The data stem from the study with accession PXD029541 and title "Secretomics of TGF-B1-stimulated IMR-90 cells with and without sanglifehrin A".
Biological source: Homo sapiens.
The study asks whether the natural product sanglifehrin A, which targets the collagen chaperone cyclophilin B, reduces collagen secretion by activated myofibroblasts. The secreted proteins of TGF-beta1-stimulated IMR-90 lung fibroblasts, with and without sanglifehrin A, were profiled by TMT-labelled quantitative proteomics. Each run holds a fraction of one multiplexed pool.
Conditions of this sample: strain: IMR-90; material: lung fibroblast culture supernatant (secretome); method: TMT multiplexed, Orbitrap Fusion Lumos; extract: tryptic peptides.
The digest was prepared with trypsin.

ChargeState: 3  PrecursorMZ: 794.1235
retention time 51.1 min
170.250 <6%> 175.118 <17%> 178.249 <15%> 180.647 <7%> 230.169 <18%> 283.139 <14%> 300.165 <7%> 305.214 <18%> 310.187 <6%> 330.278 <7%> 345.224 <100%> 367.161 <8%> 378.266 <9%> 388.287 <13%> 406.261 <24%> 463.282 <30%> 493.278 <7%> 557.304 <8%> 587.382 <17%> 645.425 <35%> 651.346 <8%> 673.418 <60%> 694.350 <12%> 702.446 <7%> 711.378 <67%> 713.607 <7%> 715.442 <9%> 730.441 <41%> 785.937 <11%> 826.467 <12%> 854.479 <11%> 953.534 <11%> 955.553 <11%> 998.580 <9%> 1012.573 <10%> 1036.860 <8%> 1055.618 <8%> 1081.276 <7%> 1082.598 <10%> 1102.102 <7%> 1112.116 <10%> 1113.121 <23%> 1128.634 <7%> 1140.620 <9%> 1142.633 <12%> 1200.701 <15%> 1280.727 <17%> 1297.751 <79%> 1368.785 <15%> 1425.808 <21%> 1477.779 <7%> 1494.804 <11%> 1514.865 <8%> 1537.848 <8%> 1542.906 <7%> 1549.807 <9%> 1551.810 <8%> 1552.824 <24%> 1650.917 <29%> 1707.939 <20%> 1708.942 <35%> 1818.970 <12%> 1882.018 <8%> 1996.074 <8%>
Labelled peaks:
y1	175.12
y3	345.22
y5	557.30
y7	711.38
y9	1200.70
y10	1297.75
y11	1368.79
y12	1425.81
y14	1650.92
y15	1707.94
y15(2+)	854.48
b1	406.26
b2	463.28
b4	673.42
b5	730.44
b7	955.55
b8	1012.57
y7-17	694.35
y10-17	1280.73
a1	378.27
a4	645.43
a5	702.45
int(GPQ)	283.14
int(PGPD)	367.16
int(PIGPQ)	493.28
int(PGK(tmtpro))	587.38
intact tag	305.21
y15 isotope	1708.94
Call: (tmtpro)-TGPIGPQGAPGK(tmtpro)PGPDGLR (prob. 99%)
PTMs: a TMTpro tag on the N-terminus and a TMTpro tag on K12; Precursor error: -1.4 ppm; Intensity explained: 67%; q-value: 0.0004; Organism: Homo sapiens; Measured neutral mass: 2379.349 Da